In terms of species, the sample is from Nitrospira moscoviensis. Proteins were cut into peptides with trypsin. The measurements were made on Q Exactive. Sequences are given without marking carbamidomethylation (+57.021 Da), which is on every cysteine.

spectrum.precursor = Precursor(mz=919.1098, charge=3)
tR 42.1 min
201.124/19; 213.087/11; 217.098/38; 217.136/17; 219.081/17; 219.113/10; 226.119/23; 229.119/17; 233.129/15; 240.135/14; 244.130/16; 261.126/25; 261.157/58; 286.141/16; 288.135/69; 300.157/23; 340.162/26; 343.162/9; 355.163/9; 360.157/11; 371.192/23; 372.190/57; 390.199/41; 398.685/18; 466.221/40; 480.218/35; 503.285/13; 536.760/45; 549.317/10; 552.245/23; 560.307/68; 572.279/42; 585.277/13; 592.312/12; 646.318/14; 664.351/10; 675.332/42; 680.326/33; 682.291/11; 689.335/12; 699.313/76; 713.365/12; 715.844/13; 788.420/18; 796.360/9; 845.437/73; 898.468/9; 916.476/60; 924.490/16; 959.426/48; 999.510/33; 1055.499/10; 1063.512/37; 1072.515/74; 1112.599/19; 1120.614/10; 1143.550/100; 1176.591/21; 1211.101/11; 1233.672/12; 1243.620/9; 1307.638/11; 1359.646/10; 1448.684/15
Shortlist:
- FPDPGANPYLAFSAMLM(ox)AGLDGIENK	80%
- PFDPGANPYLAFSAMLM(ox)AGLDGIENK	20%
Measured neutral mass: 2754.308 Da
Fragment assignments, assuming the first: 261.157 y2 | 390.199 y3 | 503.285 y4 | 560.307 y5 | 675.332 y6 | 788.420 y7 | 845.437 y8 | 916.476 y9 | 1063.512 y10 | 1176.591 y11 | 1307.638 y12 | 360.157 b3 | 585.277 b6 | 699.313 b7 | 796.360 b8 | 959.426 b9 | 1072.515 b10 | 1143.550 b11 | 1448.684 b14 | 244.130 y2-NH3 | 372.190 y3-H2O | 898.468 y9-H2O | 999.510 y10-CH4SO | 1112.599 y11-CH4SO | 682.291 b7-NH3 | 1055.499 b10-NH3 | 1359.646 b13-H2O | 217.136 a2 | 201.124 int LD-CO | 213.087 int PD | 219.081 int M(ox)A | 219.113 int AF | 226.119 int PGA | 229.119 int LD | 233.129 int PY-CO | 261.126 int PY | 286.141 int GLD | 300.157 int GIE | 340.162 int PGAN | 343.162 int GLDG | 552.245 int PDPGAN | 592.312 int PYLAF